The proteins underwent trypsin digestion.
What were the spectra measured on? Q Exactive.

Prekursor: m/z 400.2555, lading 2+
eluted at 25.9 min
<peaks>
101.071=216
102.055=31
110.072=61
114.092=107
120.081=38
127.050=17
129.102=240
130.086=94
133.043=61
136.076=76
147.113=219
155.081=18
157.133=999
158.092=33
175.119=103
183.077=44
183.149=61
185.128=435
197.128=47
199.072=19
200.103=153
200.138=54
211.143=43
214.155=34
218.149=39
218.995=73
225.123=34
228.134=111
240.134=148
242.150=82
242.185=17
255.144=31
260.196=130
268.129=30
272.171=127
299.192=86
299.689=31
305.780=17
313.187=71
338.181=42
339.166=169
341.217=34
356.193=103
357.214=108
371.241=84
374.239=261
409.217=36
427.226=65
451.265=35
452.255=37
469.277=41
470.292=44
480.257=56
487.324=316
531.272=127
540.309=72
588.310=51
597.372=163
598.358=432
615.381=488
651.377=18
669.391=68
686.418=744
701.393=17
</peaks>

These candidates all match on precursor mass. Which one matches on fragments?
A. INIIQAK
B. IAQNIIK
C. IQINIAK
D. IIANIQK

Select B (IAQNIIK). Matching the b and y ions to the spectrum gives 5 for A, 9 for B, 5 for C and 2 for D.

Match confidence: high, 99%
Identified fragments:
101.071 immonium Q
129.102 y1-18
130.086 y1-17
147.113 y1
157.133 a2
185.128 b2
200.103 internal AQ
200.138 internal NI-28
228.134 internal NI
242.185 y2-18
260.196 y2
313.187 b3
341.217 internal NII
356.193 internal QNI
409.217 b4-18
427.226 b4
469.277 internal QNII
470.292 y4-17
487.324 y4
540.309 b5
598.358 y5-17
615.381 y5
669.391 y6-17
686.418 y6